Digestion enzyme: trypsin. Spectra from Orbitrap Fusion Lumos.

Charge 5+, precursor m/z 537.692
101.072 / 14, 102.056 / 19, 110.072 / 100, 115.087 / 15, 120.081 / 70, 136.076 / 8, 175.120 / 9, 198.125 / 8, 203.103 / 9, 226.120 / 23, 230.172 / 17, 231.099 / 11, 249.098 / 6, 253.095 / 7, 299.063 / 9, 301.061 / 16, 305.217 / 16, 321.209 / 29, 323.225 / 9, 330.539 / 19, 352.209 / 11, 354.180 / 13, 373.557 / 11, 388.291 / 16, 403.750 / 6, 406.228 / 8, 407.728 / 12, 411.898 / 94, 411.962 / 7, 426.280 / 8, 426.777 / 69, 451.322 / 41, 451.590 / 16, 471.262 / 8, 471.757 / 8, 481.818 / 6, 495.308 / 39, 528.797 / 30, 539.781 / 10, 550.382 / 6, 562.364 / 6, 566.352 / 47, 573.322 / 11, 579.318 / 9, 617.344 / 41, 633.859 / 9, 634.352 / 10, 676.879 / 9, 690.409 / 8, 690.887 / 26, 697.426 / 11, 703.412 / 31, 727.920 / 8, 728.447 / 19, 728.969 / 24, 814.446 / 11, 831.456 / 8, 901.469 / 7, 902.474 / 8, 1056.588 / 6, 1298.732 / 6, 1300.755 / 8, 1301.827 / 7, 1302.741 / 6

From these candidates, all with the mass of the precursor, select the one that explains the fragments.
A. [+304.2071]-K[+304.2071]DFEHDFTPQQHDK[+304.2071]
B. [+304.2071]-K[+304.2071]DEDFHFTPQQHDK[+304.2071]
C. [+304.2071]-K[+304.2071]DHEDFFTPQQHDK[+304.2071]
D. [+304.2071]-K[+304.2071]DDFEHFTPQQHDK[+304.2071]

Answer: C
How many b and y ions match? 10 for A, 10 for B, 14 for C and 10 for D.

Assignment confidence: 99%
Peaks accounted for: imm(H) 110.072, b5(3+) 411.898, imm(F) 120.081, b2(2+) 426.777, y2 566.352, y1 451.322, b5(2+) 617.344, b3(2+) 495.308, y3 703.412, y6(2+) 528.797, b6(2+) 690.887, PQ internal 226.120, imm(E) 102.056, b3(3+) 330.539, cleaved tag 305.217, imm(Q) 101.072, PQQ internal 354.180, y4-NH3(2+) 407.728, y4-NH3 814.446, b4(3+) 373.557, y3(2+) 352.209, y7(2+) 579.318, PQ-CO internal 198.125, y5-NH3(2+) 471.757, y5-H2O(2+) 471.262, DH internal 253.095, y6 1056.588